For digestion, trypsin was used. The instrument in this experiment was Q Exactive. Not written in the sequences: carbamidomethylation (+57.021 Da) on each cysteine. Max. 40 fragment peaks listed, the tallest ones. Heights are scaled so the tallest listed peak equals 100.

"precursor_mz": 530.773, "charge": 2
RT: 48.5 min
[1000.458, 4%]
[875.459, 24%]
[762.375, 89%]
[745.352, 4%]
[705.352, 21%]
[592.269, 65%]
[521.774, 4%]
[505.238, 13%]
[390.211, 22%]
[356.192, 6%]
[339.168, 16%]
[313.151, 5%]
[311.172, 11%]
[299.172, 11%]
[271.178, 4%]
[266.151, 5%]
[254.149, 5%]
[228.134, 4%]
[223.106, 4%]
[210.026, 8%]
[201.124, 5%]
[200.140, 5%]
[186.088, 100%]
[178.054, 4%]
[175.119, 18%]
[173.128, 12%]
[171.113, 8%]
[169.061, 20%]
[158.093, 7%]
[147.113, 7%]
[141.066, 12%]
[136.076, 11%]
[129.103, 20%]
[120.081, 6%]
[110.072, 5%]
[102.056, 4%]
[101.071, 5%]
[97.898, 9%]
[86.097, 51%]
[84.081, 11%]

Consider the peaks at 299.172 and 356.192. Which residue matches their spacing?
gap=57.020; residue=glycine (G); residue mass=57.021

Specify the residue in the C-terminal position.
Arginine, R.

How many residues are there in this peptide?
Residues: 10.

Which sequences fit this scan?
ANLGLSDSQR [near certain, 99%]

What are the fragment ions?
86.097 [L/I immonium] | 101.071 [Q immonium] | 158.093 [a2] | 169.061 [b2-NH3] | 171.113 [internal LG] | 173.128 [internal LS-CO] | 175.119 [y1] | 186.088 [b2] | 200.140 [internal NL-CO] | 201.124 [internal LS] | 228.134 [internal NL] | 271.178 [a3] | 299.172 [b3] | 339.168 [b4-NH3] | 356.192 [b4] | 390.211 [y3] | 505.238 [y4] | 592.269 [y5] | 705.352 [y6] | 745.352 [y7-NH3] | 762.375 [y7] | 875.459 [y8]

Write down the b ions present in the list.
b2, b3 and b4.

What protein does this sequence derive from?
(thale cress) hypothetical protein (AT9943_LOCUS21802, A0A7G2FJ54), residues 535 to 544 (not unique: other genes encoding it, 5).

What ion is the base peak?
At m/z 186.088 the ion is b2, which denotes the first 2 residues (AN), charge 1+.